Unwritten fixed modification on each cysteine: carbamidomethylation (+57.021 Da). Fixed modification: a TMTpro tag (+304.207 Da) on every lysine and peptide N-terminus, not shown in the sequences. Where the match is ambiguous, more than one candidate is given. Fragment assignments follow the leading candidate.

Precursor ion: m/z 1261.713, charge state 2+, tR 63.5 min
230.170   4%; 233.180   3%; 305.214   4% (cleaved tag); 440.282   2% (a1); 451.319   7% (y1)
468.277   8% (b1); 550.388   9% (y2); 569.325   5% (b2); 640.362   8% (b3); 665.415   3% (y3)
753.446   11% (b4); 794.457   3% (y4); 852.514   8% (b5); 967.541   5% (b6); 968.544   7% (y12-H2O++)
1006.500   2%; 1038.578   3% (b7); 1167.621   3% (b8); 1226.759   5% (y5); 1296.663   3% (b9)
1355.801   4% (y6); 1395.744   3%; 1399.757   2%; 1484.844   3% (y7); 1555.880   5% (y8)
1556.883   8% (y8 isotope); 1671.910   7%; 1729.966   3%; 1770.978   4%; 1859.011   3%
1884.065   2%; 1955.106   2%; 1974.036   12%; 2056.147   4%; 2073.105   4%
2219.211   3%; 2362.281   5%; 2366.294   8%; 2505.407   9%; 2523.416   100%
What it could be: {"YTALVDAEEKEDVK": "99%"}
Modified residues: only the fixed ones; Intensity explained: 39%; Backbone bonds with an ion: 13 of 13; Source protein: ATP synthase peripheral stalk subunit d, mitochondrial (Atp5pd, P31399); Protein positions: 86-99; Taxon: Rattus norvegicus; Neutral mass: 2521.411 Da; Order not shown by the fragments: none

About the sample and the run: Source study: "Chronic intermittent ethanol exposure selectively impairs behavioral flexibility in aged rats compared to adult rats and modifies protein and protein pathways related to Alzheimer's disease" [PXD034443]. The sample was sourced from Rattus norvegicus. Sample conditions: material: hippocampus; time: aged (70 weeks old at start); tmt mix: ethanol gavage and water gavage rats; fraction: 23. Enzyme: trypsin. The spectra were recorded on Q Exactive HF.